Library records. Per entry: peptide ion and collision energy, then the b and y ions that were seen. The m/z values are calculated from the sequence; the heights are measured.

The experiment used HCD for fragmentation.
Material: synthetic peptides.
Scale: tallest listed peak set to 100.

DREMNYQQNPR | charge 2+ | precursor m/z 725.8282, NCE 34
175.119	6	y(1)
272.135	4	b(2)
272.172	15	y(2)
386.215	4	y(3)
401.178	2	b(3)
514.273	5	y(4)
532.218	3	b(4)
642.332	7	y(5)
646.261	5	b(5)
668.315	100	y(10)^2+
805.395	8	y(6)
809.325	4	b(6)
919.438	8	y(7)
937.383	7	b(7)
1050.479	7	y(8)
1065.442	5	b(8)
1179.485	19	b(9)

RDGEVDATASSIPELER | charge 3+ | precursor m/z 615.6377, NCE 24
322.174	22	y(5)^2+
372.170	3	b(7)^2+
378.716	2	y(6)^2+
417.246	2	y(3)
422.693	9	b(8)^2+
458.212	10	b(9)^2+
501.728	4	b(10)^2+
546.288	2	y(4)
557.268	2	b(5)
643.341	100	y(5)
672.295	5	b(6)
743.332	9	b(7)
756.425	8	y(6)
843.457	11	y(7)
844.380	8	b(8)
915.417	8	b(9)
930.489	17	y(8)
1001.526	5	y(9)
1089.481	9	b(11)
1202.565	6	b(12)

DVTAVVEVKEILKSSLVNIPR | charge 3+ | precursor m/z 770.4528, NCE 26
215.103	40	b(2)
316.150	40	b(3)
387.187	60	b(4)
486.256	60	b(5)
598.367	20	y(5)
798.483	40	y(7)
863.017	40	y(15)^2+
885.515	40	y(8)
912.551	100	y(16)^2+
962.086	60	y(17)^2+
997.604	40	y(18)^2+
1048.128	60	y(19)^2+

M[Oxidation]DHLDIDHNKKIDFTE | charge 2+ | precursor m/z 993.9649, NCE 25
148.060	6	y(1)
400.129	26	b(3)
513.213	19	b(4)
618.277	10	b(10)^2+
624.288	13	y(5)
628.240	35	b(5)
682.325	26	b(11)^2+
738.867	62	b(12)^2+
741.324	18	b(6)
752.383	24	y(6)
796.380	74	b(13)^2+
856.351	51	b(7)
862.934	100	y(14)^2+
869.914	40	b(14)^2+
880.477	11	y(7)
920.438	72	b(15)^2+
1131.579	44	y(9)
1235.547	15	b(10)
1246.606	12	y(10)
1359.690	11	y(11)
1474.717	17	y(12)